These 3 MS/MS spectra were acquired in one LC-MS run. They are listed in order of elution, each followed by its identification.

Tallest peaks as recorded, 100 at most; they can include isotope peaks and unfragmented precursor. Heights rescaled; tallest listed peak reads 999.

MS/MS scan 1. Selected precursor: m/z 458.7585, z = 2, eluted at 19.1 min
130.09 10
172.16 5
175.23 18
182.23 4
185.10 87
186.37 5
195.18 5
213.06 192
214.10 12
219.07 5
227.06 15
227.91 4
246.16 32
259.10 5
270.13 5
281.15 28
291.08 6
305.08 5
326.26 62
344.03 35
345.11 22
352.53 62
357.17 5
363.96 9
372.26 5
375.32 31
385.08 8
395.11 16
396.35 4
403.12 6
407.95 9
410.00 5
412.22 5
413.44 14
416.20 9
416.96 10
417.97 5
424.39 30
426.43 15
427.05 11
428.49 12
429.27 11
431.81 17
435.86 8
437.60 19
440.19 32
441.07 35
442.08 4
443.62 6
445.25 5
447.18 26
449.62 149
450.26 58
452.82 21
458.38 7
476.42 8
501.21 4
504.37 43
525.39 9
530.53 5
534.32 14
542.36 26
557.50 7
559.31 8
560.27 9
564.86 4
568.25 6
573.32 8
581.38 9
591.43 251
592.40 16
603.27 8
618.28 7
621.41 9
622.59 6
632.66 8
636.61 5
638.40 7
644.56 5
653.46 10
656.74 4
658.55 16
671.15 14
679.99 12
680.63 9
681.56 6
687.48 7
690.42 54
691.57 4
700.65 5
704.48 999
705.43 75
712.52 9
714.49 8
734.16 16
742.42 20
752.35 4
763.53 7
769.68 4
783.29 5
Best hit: LVISEEAR
How sure: 95%
Cleavages seen: 5 of 7
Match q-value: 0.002
Labelled peaks: {"246.16": "y2", "375.32": "y3", "504.37": "y4", "591.43": "y5", "704.48": "y6", "213.06": "b2", "326.26": "b3", "542.36": "b5", "185.10": "a2", "449.62": "p-H2O^2+", "592.40": "y5 isotope", "705.43": "y6 isotope"}

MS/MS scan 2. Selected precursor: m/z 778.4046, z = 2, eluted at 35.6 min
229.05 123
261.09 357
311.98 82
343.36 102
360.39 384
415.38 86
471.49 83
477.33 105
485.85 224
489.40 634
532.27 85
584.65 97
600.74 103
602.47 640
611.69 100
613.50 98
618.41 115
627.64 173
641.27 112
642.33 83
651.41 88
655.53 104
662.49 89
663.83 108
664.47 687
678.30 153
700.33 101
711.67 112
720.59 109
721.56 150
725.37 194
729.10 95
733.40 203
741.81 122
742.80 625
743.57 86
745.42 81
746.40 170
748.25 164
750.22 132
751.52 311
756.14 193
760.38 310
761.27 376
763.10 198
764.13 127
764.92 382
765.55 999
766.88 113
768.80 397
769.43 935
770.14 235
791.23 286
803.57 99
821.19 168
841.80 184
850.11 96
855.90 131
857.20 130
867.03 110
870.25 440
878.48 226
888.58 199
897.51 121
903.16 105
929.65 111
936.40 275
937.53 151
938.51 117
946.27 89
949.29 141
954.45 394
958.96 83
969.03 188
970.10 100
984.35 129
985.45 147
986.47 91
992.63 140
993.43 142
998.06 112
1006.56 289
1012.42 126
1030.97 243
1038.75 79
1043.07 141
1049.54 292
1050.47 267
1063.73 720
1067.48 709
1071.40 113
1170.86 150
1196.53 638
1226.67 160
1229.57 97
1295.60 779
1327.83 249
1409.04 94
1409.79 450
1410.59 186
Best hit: DITYGQLYIEVNK
How sure: 99%
Cleavages seen: 11 of 12
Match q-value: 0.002
Labelled peaks: {"261.09": "y2", "360.39": "y3", "489.40": "y4", "602.47": "y5", "765.55": "y6", "878.48": "y7", "1006.56": "y8", "1063.73": "y9", "1226.67": "y10", "1327.83": "y11", "664.47": "y11^2+", "229.05": "b2", "678.30": "b6", "791.23": "b7", "954.45": "b8", "1067.48": "b9", "1196.53": "b10", "1295.60": "b11", "1409.79": "b12", "936.40": "b8-H2O", "1049.54": "b9-H2O", "532.27": "b5-H2O or y9^2+", "769.43": "p-H2O^2+", "937.53": "b8-H2O isotope"}

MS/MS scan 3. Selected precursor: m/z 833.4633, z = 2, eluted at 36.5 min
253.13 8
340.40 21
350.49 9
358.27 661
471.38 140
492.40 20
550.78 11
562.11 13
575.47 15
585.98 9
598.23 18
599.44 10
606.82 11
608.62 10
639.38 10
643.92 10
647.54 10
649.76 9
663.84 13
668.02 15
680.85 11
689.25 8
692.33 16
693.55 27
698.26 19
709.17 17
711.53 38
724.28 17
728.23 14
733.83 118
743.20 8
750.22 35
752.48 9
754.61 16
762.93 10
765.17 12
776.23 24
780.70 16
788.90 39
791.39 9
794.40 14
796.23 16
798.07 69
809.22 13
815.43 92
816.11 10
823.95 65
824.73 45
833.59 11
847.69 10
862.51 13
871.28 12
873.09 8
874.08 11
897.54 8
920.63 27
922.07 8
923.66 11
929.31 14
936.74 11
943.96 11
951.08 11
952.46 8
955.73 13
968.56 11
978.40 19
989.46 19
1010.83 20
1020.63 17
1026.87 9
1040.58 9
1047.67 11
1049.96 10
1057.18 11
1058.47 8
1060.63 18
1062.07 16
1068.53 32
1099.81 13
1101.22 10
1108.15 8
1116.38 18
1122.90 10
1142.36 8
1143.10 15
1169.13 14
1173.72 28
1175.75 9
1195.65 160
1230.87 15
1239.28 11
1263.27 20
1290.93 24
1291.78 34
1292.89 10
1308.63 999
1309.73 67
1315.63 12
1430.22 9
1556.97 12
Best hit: AGIDAAVIQENLIPGGK
How sure: 90%
Cleavages seen: 5 of 16
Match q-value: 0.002
Labelled peaks: {"358.27": "y4", "471.38": "y5", "1068.53": "y10", "798.07": "y16^2+", "711.53": "b8", "1195.65": "b12", "1308.63": "b13", "788.90": "y16-H2O^2+", "693.55": "b8-H2O", "1290.93": "b13-H2O"}

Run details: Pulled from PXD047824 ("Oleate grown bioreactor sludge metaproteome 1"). Shotgun metaproteomics and 16S rRNA gene sequencing were used to identify pathways and key microorganisms in anaerobic conversion of long-chain fatty acids by bioreactor sludge communities. Communities degrading saturated (stearate) and unsaturated (oleate) fatty acids were compared; this dataset holds gel fractions of the oleate-grown sludge. Recorded for this sample: organism: bioreactor sludge microbial community; material: anaerobic bioreactor sludge; treatment: oleate (C18:1); medium: oleate; extract: SDS-PAGE gel fraction, trypsin digest; method: nanoLC-MS/MS, LTQ-Orbitrap. Digest: trypsin. The spectra were recorded with CID fragmentation. Fragment tolerance: 0.5 m/z.